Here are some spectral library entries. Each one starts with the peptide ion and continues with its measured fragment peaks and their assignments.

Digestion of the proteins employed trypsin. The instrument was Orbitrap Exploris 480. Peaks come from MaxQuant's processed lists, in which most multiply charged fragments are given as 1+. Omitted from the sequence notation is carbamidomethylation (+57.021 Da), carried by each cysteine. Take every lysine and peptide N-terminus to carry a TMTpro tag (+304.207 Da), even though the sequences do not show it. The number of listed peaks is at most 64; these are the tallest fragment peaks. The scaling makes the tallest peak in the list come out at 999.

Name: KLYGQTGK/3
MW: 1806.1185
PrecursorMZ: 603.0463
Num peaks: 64
136.0753 24 imm. Y
173.1492 38
178.1657 27
227.0758 62
230.1693 350
232.1762 69
279.1775 26
305.2122 193 cleaved tag
322.2401 32
323.2228 98
345.2069 33
355.2627 58
369.2597 121 b(1)^2+
388.2855 109
411.8033 69
418.2972 27
425.2359 67
425.3019 24
425.8010 107 b(2)^2+
451.3162 67 y(1)
493.3346 52
508.3377 181 y(2)
535.8433 40 b(4)^2+
577.3724 35
578.3769 49
581.3869 47
582.3909 168
585.8757 38
599.8698 89 b(5)^2+
600.3788 35
609.3843 198 y(3)
638.3403 39
691.4588 30
693.4647 28
694.4724 35
695.4717 101
720.4120 27 y(4)-17
737.4422 35 y(4)
737.5096 83 b(1)
751.9553 52
794.4609 214 y(5)
825.0022 35
830.5421 49
850.5901 39 b(2)
854.5206 42
856.5254 53
858.5367 29
859.5392 37
915.4858 76
915.5541 38
957.5233 179 y(6)
1013.6593 95 b(3)
1039.6008 38
1042.6078 86
1047.3107 112
1070.6049 191 y(7)
1143.6503 23
1201.6779 24
1204.4452 34
1576.9443 71
1633.9670 83
1646.9670 212
1650.9932 999
1807.1082 267 precursor
Estimated confidence: high

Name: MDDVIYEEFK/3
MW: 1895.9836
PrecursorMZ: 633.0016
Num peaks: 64
110.0709 166
111.0437 49
113.0594 35
120.0805 335 imm. F
136.0754 915 imm. Y
137.0594 30
155.0698 53
171.1122 32
175.1187 111
177.1115 58
187.0708 45
197.1281 32
201.1230 45
215.1388 46
221.6398 57
226.0810 28
227.0823 213
230.1698 153
233.1797 32
241.0809 28 internal-EE-18
243.1330 28
259.0924 63 internal-EE
262.1502 34
265.1178 130 internal-YE-28
278.1819 104
283.1753 29
293.1124 148 internal-YE
299.6966 43 y(2)^2+
305.2137 220 cleaved tag
334.7236 119
365.2830 29
388.2869 165
414.2769 40
422.1559 36 internal-YEE
428.2348 54
441.2686 33
442.2721 268
451.3189 680 y(1)
461.2461 69
461.3037 29
499.3024 39
520.3040 35
548.3712 38
551.2816 57 b(2)
555.3550 143
564.4037 36
574.3884 56
590.2889 73
591.8271 32
598.3860 369 y(2)
666.3076 854 b(3)
668.4383 71
709.4170 46 y(3)-18
727.4291 225 y(3)
737.3809 43 a(4)
760.3938 224
765.3743 999 b(4)
856.4717 92 y(4)
873.4763 59
878.4586 596 b(5)
896.5510 220
1002.5168 59 y(5)-17
1083.5730 216
1117.5477 79
Estimated confidence: high

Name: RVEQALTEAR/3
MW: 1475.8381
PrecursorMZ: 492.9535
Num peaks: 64
110.0706 41
110.7763 32
112.0866 57 imm. R-17
113.0705 52
115.0863 57
136.0752 70
158.0919 84 y(1)-17
159.0912 95
168.1024 62
170.0596 54
171.6936 32
174.0643 61
175.1185 385 y(1)
176.0710 91
183.1121 85
189.0858 35
209.6522 50
227.0754 140
229.1283 41 y(2)-17
231.0973 48
231.1608 36 b(1)^2+
240.0975 79
241.0812 41
246.1553 375 y(2)
305.2132 53 cleaved tag
316.1280 265
318.2086 33
320.2244 207
321.2087 583
328.2012 34
336.2197 57
343.2324 53
345.2148 34 b(3)^2+
374.2416 33
394.7514 34
402.7544 170
429.2124 58
456.3106 33
464.2453 179
476.2448 43 y(4)
485.2379 138
501.3046 67 b(6)^2+
543.3557 64 b(2)-17
551.8307 88 b(7)^2+
561.2595 62
579.2707 339
598.3227 123
643.3500 34
659.3571 49
675.8623 99
711.4064 41
778.5229 63
785.4843 50
789.0405 32
804.5083 48
822.5242 68
824.5302 37
878.5402 209
1016.5337 76 y(9)
1077.5701 62
1231.6949 157 b(8)
1321.7181 999
1359.0709 37
1476.8411 668 precursor
Estimated confidence: high

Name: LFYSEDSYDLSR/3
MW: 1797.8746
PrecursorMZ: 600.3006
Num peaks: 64
110.0707 137
111.0437 102
120.0804 298 imm. F
136.0752 999 imm. Y
155.0699 51
173.0778 50
175.1184 136 y(1)
177.1116 38
189.0865 59 internal-SE-28
199.0706 39 internal-SE-18
199.1795 31
217.0814 117 internal-SE
217.1038 130
223.1069 61
227.0779 209
230.1696 38
245.1236 34 y(2)-17
261.1301 128
262.1503 58 y(2)
305.1563 119
305.2138 73 cleaved tag
332.1083 46 internal-SED
349.1830 149
375.2339 192 y(3)
388.2866 34
390.3029 81 a(1)
393.2086 272
418.2975 517 b(1)
437.2347 404
451.3188 172
477.2302 45
481.2607 323
490.2604 191 y(4)
521.2562 41
525.2867 62
537.3718 70 a(2)
547.2717 39
565.3652 687 b(2)
594.8292 113
609.3077 72
644.3627 48
653.3270 205 y(5)
697.3608 90
700.4340 80 a(3)
728.4279 197 b(3)
740.3551 240 y(6)
741.3886 33
785.4114 102
797.4475 104 b(4)-18
815.4608 69 b(4)
829.4349 49
847.4446 80
855.3813 301 y(7)
873.4637 43
891.4747 124
917.4930 36
935.5015 374
966.4141 38 y(8)-18
979.5268 423
1023.5533 539
1067.5787 478
1071.4558 53 y(9)
1111.6067 58
1140.5964 99
Estimated confidence: high